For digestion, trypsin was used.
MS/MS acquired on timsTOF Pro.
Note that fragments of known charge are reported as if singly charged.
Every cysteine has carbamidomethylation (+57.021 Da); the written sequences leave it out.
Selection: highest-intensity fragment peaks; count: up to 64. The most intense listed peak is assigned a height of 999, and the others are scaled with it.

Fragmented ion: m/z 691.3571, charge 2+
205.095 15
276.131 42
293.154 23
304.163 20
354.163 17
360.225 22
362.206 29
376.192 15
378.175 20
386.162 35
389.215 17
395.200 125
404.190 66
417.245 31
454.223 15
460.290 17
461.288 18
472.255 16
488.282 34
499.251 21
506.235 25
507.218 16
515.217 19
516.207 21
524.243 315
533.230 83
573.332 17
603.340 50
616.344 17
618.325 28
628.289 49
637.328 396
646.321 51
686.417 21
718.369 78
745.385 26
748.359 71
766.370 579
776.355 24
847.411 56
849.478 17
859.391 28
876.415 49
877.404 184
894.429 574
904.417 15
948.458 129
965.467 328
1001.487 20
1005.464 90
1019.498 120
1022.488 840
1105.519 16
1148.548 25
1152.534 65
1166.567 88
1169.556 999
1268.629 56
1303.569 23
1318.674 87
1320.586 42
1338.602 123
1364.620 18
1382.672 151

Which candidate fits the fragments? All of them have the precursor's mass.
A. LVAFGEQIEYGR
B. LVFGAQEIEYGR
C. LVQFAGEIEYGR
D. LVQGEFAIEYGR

Result: B, LVFGAQEIEYGR.

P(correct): 0.99
Fragment ions:
y10 1169.556
y9 1022.488
y6 766.370
y7 894.429
y5 637.328
y8 965.467
y4 524.243
y7-NH3 877.404
y3 395.200
y9-NH3 1005.464
y6-H2O 748.359
internal FGAQ 404.190
y10-NH3 1152.534
y11 1268.629
y7-H2O 876.415
internal FGA 276.131
b5 488.282
b4 417.245
b7 745.385
y4-H2O 506.235
b3 360.225
internal VFG 304.163
y3-NH3 378.175
b6 616.344
a5 460.290
y4-NH3 507.218
internal FG 205.095